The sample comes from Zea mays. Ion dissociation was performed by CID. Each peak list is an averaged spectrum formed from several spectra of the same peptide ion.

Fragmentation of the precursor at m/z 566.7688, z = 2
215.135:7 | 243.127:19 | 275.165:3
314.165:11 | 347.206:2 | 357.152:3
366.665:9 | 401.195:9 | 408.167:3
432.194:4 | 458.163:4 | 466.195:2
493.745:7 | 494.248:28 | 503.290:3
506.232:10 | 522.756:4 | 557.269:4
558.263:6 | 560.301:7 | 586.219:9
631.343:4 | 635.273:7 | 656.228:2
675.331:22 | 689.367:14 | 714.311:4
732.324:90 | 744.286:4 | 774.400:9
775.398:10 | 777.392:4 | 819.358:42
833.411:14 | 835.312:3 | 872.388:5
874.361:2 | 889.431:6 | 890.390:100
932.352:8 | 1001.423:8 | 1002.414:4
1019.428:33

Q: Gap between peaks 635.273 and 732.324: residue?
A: Difference 97.051, in line with proline (P) (residue mass 97.053).

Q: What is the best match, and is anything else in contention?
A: IEASPEC(+57.02)AQK
Certainty: very strong

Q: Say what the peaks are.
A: y2 at 275.165 | y4 at 506.232 | y5 at 635.273 | y6 at 732.324 | y6++ at 366.665 | y7 at 819.358 | y8 at 890.390 | y9 at 1019.428 | b2 at 243.127 | b3 at 314.165 | b4 at 401.195 | y6-H2O at 714.311 | y8-H2O at 872.388 | y9-H2O at 1001.423 | y9-NH3 at 1002.414 | a2 at 215.135 | internal PEC(+57.02)A at 458.163 | internal PEC(+57.02)AQ at 586.219